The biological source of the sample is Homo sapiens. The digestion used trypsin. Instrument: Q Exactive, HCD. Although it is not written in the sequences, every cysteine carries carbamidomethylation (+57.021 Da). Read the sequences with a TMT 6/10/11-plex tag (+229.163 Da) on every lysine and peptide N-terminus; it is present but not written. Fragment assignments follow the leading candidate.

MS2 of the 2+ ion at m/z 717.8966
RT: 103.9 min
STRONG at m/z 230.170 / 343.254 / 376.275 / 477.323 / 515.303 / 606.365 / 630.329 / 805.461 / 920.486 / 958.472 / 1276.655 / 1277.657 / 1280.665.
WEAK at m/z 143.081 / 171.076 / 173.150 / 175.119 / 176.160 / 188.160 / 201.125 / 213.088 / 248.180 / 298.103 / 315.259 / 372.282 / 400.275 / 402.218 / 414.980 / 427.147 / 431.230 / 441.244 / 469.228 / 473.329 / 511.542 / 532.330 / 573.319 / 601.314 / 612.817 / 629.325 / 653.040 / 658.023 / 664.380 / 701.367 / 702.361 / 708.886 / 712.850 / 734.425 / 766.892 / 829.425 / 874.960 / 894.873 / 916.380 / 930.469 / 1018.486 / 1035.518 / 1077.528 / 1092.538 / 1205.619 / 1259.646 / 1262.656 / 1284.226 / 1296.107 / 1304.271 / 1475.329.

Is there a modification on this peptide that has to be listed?
None.

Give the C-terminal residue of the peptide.
Lysine, written K.

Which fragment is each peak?
* 376.28 = y1 +K
* 477.32 = y2 +T
* 606.37 = y3 +E
* 734.43 = y4 +Q
* 805.46 = y5 +A
* 920.49 = y6 +D
* 1035.52 = y7 +D
* 1092.54 = y8 +G
* 343.25 = b1 +L
* 400.28 = b2 +G
* 515.30 = b3 +D
* 630.33 = b4 +D
* 701.37 = b5 +A
* 829.43 = b6 +Q
* 958.47 = b7 +E
* 1018.49 = y7-NH3
* 315.26 = a1
* 372.28 = a2
* 930.47 = a7
* 708.89 = parent-H2O++
* 230.17 = whole tag

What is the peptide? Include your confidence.
LGDDAQETK (99%)

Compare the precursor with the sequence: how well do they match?
Computed m/z 717.8957, giving +1.3 ppm error.

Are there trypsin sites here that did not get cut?
No missed sites.